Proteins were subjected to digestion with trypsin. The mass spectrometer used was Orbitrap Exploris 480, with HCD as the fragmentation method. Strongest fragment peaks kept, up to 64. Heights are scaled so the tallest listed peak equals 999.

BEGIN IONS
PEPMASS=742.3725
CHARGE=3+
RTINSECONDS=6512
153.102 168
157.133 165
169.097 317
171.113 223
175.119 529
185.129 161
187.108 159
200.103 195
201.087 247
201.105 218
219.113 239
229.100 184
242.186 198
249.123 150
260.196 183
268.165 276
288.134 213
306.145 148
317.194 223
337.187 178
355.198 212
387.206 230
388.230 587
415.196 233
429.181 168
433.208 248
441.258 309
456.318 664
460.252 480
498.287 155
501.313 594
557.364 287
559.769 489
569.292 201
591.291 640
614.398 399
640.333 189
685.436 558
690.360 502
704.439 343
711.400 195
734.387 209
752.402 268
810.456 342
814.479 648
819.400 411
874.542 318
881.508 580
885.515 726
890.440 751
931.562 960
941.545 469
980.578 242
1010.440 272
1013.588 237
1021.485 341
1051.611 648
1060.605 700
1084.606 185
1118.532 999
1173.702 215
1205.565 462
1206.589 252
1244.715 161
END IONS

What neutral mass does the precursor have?
Neutral mass = 3 × (m/z − 1.00728) = 2224.096 Da.

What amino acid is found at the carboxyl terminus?
Arginine, R.

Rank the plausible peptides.
EFGVVSEFDMAQAEALLAAAR
Est. probability: 90%
Also possible: FASLYGLPAVSPMAEVMGLDR with an M+1 precursor (prob. 5%)
The fragments do not clearly separate these candidates.

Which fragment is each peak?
[(885.52, "y9"), (814.48, "y8"), (501.31, "y5"), (388.23, "y4"), (685.44, "y7"), (175.12, "y1"), (614.40, "y6"), (1010.44, "b9"), (433.21, "b4"), (415.20, "b4-H2O"), (317.19, "y3"), (1084.61, "y11"), (498.29, "y10-H2O^2"), (249.12, "a2"), (306.15, "a3")]
Probably mixed in: LKPSDVAVAVAIEGGLFTPVLK, 3+, precursor 742.10. Ions: b2 242.19, y2 260.20, y4 456.32, y5 557.36, b7 711.40, y8 874.54, b9 881.51, y9 931.56, b10 980.58, b11 1051.61, y10 1060.61